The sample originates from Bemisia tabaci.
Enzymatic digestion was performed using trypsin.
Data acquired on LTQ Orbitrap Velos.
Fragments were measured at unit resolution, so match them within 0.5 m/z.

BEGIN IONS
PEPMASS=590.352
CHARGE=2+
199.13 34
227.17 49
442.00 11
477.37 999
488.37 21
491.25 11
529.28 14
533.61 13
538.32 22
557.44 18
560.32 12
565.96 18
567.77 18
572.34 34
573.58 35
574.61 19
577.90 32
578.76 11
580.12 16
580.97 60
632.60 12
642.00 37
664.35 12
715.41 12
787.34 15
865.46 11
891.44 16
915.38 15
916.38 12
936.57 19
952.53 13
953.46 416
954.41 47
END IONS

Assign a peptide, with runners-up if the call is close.
  IIPDVLDVAPK: very high

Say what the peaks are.
199.13: a2, 477.37: y9^2, 538.32: b5, 865.46: b8, 953.46: y9, 954.41: y9+i

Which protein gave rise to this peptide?
Phosphatidylethanolamine-binding protein (BEMITA_LOCUS5414, A0A9P0A887), residues 54 to 64.